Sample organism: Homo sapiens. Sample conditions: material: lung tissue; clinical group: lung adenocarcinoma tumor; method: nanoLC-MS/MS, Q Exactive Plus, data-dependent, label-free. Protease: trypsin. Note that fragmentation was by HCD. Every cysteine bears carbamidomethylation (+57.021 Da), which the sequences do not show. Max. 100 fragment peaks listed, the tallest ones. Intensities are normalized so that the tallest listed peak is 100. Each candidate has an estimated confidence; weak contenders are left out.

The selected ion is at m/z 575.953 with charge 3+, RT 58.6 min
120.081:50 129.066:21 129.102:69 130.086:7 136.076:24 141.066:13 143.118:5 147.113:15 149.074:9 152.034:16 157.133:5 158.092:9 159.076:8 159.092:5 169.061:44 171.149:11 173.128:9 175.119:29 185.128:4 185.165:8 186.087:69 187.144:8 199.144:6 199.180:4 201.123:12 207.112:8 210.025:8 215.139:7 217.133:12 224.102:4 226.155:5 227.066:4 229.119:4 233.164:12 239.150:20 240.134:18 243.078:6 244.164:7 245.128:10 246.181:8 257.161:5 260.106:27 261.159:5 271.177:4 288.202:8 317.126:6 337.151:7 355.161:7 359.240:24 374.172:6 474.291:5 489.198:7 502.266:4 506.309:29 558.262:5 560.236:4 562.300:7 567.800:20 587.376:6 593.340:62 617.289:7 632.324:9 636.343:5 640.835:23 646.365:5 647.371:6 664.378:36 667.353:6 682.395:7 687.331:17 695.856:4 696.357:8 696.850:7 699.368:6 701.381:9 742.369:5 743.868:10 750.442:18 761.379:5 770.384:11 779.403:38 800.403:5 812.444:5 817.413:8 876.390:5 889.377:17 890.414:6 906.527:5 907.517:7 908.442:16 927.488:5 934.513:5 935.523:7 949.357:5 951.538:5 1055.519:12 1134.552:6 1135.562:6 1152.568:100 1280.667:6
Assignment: GQMQKPFEDASFALR via the M+1 peak 90%
Theoretical neutral mass: 1723.8352 Da
Share of listed intensity explained: 56%
Backbone bonds with an ion: 13 of 14
Protein's organism: Homo sapiens
Observed mass: 1724.837 Da (M+1 peak)
Order not fixed by the main ion series: G1-Q2
Peak annotations:
120.081	imm F
141.066	int AS-H2O
157.133	int AL-CO
158.092	a2
159.076	int AS
169.061	b2-NH3
175.119	y1
185.128	int AL
186.087	b2
217.133	int PF-CO
226.155	int KP
245.128	int PF
257.161	int QK
260.106	int QM
271.177	y2-NH3
288.202	y2
317.126	b3
359.240	y3
374.172	int PFE
489.198	int PFED
502.266	int KPFE
506.309	y4
560.236	int PFEDA
593.340	y5
632.324	y11-NH3^2
640.835	y11^2
646.365	y6-H2O
647.371	y6-H2O isotope
664.378	y6
695.856	y12-H2O^2
696.357	y12-NH3^2
761.379	y13-H2O^2
770.384	y13^2
779.403	y7
908.442	y8
1055.519	y9
1134.552	y10-H2O
1135.562	y10-H2O isotope
1152.568	y10
1280.667	y11